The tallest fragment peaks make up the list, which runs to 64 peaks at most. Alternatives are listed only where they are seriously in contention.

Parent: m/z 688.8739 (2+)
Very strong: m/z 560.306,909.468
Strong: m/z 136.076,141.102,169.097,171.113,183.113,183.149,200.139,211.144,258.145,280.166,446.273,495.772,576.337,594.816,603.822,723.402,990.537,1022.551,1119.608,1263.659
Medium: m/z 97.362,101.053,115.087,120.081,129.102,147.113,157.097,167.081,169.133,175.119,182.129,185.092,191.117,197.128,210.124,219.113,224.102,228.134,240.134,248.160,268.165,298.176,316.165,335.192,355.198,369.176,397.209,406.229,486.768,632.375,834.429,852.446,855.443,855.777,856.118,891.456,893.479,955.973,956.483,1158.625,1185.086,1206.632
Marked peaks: 147.113 -> y(1) +K | 248.160 -> y(2) +T | 335.192 -> y(3) +S | 406.229 -> y(4) +A | 576.337 -> y(6) +GL | 723.402 -> y(7) +F | 852.446 -> y(8) +E | 909.468 -> y(9) +G | 1022.551 -> y(10) +L | 1119.608 -> y(11) +P | 560.306 -> y(11)²⁺ | 1206.632 -> y(12) +S | 603.822 -> y(12)²⁺ | 1263.659 -> y(13) +G | 171.113 -> b(2) +IG | 258.145 -> b(3) +S | 355.198 -> b(4) +P | 129.102 -> y(1)-H2O | 834.429 -> y(8)-H2O | 891.456 -> y(9)-H2O | 594.816 -> y(12)-H2O²⁺ | 240.134 -> b(3)-H2O | 157.097 -> int. SP-CO | 167.081 -> int. SP-H2O | 183.149 -> int. PL-CO | 185.092 -> int. SP | 211.144 -> int. PL | 268.165 -> int. PLG | 280.166 -> int. SPL-H2O | 298.176 -> int. SPL | 397.209 -> int. PLGE | 120.081 -> imm(F)
Ranked matches:
- IGSPLGEFGLASTK [99%]
PTMs: none; Calculated monoisotopic mass: 1375.7347 Da; Mass error: -1.1 ppm; Backbone bonds with an ion: 12 of 13; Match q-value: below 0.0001; Protein's organism: Paracoccus denitrificans

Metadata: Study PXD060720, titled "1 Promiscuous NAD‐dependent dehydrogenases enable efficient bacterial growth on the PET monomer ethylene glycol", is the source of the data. Sample origin: Paracoccus denitrificans SD1. Sample conditions: material: cells. The proteins had been digested by trypsin. Tandem mass spectra were obtained on Orbitrap Exploris 480 by means of HCD fragmentation.